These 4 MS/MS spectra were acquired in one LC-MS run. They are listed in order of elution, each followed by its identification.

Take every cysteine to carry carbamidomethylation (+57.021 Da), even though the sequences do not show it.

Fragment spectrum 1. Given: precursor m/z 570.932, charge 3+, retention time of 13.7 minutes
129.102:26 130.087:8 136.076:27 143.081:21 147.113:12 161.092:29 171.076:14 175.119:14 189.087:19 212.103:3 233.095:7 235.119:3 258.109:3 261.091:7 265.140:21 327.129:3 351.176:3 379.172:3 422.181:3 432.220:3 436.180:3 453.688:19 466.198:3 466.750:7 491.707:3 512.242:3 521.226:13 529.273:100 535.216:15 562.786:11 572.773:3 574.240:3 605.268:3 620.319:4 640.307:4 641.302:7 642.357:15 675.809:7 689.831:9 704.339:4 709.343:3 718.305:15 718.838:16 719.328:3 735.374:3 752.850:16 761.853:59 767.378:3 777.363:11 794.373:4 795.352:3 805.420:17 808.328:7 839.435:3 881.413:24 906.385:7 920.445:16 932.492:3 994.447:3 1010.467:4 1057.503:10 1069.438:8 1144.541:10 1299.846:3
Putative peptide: STSGPHSHDYLPQER
Confidence in the match: high, 99%
Could also be: n/a
Backbone bonds with an ion: 11 of 14
Peak identities: y1 at 175.119, y3 at 432.220, y4 at 529.273, y4 2+ at 265.140, y5 at 642.357, y6 at 805.420, y7 at 920.445, y8 at 1057.503, y9 at 1144.541, y9 2+ at 572.773, y10 2+ at 641.302, y11 2+ at 689.831, y13 2+ at 761.853, b2 at 189.087, b9 2+ at 453.688, b10 at 1069.438, b10 2+ at 535.216, y4-NH3 at 512.242, y13-H2O 2+ at 752.850, b2-H2O at 171.076, b3-H2O at 258.109, a2 at 161.092, PH internal at 235.119, SGPH internal at 379.172, PHSHD internal at 574.240, Y immonium at 136.076

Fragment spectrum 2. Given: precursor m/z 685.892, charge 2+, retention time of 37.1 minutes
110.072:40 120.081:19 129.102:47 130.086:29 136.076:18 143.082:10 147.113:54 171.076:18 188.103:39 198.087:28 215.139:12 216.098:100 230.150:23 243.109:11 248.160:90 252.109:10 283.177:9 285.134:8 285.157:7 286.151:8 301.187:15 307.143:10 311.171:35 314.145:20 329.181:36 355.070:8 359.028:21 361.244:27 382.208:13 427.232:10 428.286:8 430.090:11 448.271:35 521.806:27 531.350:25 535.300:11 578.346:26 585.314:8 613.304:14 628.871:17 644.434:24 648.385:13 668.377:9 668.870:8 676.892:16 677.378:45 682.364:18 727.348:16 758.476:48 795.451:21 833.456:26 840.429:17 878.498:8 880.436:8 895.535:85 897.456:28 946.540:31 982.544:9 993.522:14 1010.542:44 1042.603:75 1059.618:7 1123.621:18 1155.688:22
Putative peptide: NTLFHNLGLLTK
Confidence in the match: high, 99%
Could also be: n/a
Backbone bonds with an ion: 11 of 11
Peak identities: y1 at 147.113, y2 at 248.160, y3 at 361.244, y5 at 531.350, y6 at 644.434, y7 at 758.476, y8 at 895.535, y8 2+ at 448.271, y9 at 1042.603, y9 2+ at 521.806, y10 at 1155.688, y10 2+ at 578.346, y11 2+ at 628.871, b2 at 216.098, b3 at 329.181, b5 at 613.304, b6 at 727.348, b7 at 840.429, b8 at 897.456, b9 at 1010.542, b10 at 1123.621, y1-H2O at 129.102, y1-NH3 at 130.086, y2-H2O at 230.150, b2-H2O at 198.087, b3-H2O at 311.171, b8-NH3 at 880.436, b9-NH3 at 993.522, a2 at 188.103, a3 at 301.187, a5 at 585.314, a9 at 982.544, precursor-H2O 2+ at 676.892, precursor-NH3 2+ at 677.378, TL internal at 215.139, HN internal at 252.109, FH internal at 285.134, NLG internal at 285.157, H immonium at 110.072, F immonium at 120.081
Further peaks fit a co-eluting peptide: GANAILGVSLAVCK/2 at m/z 686.88, with b3 at 243.109, y2 at 307.143, b4 at 314.145, b5 at 427.232, y8 at 833.456, y9 at 946.540, y10 at 1059.618

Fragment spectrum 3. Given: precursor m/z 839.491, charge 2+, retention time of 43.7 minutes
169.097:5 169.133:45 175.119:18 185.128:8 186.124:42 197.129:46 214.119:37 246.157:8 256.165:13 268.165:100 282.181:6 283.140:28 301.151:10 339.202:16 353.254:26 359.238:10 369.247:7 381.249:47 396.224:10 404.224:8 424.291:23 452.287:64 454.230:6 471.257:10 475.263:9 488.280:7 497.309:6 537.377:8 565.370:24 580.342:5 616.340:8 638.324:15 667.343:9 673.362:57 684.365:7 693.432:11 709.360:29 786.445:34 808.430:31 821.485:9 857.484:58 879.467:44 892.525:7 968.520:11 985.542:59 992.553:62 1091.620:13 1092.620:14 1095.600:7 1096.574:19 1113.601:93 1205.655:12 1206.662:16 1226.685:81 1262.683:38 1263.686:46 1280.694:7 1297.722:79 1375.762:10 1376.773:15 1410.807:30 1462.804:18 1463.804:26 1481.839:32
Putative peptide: PVALALQQALGQELAR
Confidence in the match: fairly high, 90%
Could also be: n/a
Backbone bonds with an ion: 14 of 15
Peak identities: y1 at 175.119, y2 at 246.157, y3 at 359.238, y4 at 488.280, y5 at 616.340, y6 at 673.362, y7 at 786.445, y8 at 857.484, y9 at 985.542, y10 at 1113.601, y11 at 1226.685, y12 at 1297.722, y13 at 1410.807, y14 at 1481.839, b2 at 197.129, b3 at 268.165, b4 at 381.249, b5 at 452.287, b6 at 565.370, b7 at 693.432, b8 at 821.485, b9 at 892.525, y4-NH3 at 471.257, y9-NH3 at 968.520, y10-NH3 at 1096.574, y12-NH3 at 1280.694, a2 at 169.133, a4 at 353.254, a5 at 424.291, a6 at 537.377, AL internal at 185.128, ALA internal at 256.165, ALAL internal at 369.247

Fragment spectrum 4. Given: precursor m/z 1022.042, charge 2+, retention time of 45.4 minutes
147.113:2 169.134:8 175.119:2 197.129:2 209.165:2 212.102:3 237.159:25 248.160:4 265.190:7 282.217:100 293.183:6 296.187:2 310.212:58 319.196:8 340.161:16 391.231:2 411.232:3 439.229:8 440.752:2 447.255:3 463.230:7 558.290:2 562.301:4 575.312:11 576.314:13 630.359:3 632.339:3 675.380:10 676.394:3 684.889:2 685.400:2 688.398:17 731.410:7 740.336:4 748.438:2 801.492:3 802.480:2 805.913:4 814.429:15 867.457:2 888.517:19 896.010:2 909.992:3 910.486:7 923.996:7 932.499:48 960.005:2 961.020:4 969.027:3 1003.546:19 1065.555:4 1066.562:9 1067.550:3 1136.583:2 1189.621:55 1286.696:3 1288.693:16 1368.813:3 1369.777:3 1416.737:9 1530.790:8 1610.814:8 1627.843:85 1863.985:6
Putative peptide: (+42.01)-M(+15.99)LLPNQVWDSIIQQATK
Confidence in the match: fairly high, 90%
Could also be: n/a
Backbone bonds with an ion: 14 of 16
Peak identities: y1 at 147.113, y2 at 248.160, y3 at 319.196, y4 at 447.255, y5 at 575.312, y6 at 688.398, y7 at 801.492, y8 at 888.517, y9 at 1003.546, y10 at 1189.621, y11 at 1288.693, y12 at 1416.737, y13 at 1530.790, y14 at 1627.843, y14 2+ at 814.429, y5-NH3 at 558.290, y14-NH3 at 1610.814, y14-NH3 2+ at 805.913, PN internal at 212.102, PNQ internal at 340.161, PNQV internal at 439.229, PNQVWD internal at 740.336

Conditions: The sample originates from Homo sapiens. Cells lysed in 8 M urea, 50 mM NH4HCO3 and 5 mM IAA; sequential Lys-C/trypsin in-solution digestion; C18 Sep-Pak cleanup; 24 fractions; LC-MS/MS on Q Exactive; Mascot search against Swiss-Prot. Sample details: run type: fraction series; strain: Hep3B; material: cells; health: hepatocellular carcinoma; method: Q Exactive, data-dependent LC-MS/MS; fraction: fraction 20. Fragmentation method: HCD.